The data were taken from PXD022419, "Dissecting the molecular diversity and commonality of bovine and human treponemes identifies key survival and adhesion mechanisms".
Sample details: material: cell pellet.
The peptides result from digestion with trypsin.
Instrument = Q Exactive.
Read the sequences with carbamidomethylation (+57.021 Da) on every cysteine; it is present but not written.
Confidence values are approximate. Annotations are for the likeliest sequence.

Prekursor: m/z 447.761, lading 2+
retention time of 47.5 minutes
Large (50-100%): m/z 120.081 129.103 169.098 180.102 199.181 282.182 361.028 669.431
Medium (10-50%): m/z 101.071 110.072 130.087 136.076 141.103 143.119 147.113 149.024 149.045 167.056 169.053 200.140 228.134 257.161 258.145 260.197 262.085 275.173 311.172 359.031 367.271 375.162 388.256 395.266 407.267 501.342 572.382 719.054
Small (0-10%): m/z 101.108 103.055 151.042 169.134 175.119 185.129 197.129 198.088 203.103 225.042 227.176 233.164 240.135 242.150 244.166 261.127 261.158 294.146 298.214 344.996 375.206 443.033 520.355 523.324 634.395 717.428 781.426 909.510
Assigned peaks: {"y1 +K": 147.113, "y2 +L": 260.197, "y3 +F": 407.267, "y4 +L": 520.355, "y5 +N": 634.395, "y6 +M(ox)": 781.426, "b2 +LM(ox)": 261.127, "y1-H2O": 129.103, "y1-NH3": 130.087, "y6-CH4SO": 717.428, "b2-CH4SO": 197.129, "b3-CH4SO": 311.172, "imm K": 101.108, "imm F": 120.081}
Hits:
#1 LM(ox)NLFLK (0.75)
#2 IM(ox)NLFLK (0.20)
Likely interfering peptide: LIPALLQK/2 at m/z 448.30, with b2 227.176, y2 275.173, y3 388.256, b4 395.266, y4 501.342, y6 669.431